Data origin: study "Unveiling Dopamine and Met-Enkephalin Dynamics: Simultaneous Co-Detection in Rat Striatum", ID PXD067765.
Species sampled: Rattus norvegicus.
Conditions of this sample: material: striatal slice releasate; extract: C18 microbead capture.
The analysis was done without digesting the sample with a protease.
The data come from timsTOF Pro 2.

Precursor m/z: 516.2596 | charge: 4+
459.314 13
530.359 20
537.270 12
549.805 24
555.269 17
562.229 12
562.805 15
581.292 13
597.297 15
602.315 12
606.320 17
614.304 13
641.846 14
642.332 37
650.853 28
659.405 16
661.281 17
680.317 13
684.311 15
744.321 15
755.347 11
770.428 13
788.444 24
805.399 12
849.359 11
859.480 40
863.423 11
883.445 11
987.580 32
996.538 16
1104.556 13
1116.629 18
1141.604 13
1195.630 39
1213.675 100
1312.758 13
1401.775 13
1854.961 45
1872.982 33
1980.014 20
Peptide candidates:
1) [Acetyl]-M[Oxidation]EDKVTSPEKAEEAKLKA | very high, 99%
Monoisotopic mass: 2061.0300 Da
Observed mass: 2061.009 Da
Residues the ladder does not order: E2-V5, A14-A18
Peak assignments:
y5: 530.36
y10-H2O++: 549.81
internal-PEKAE: 555.27
y12-H2O++: 641.85
y12-NH3++: 642.33
y12++: 650.85
y6: 659.41
b5: 661.28
internal-PEKAEE: 684.31
b6-H2O: 744.32
y7-H2O: 770.43
y7: 788.44
b7: 849.36
y8: 859.48
y9: 987.58
y10: 1116.63
y11: 1213.68
y13: 1401.78
y17-H2O: 1854.96
y17: 1872.98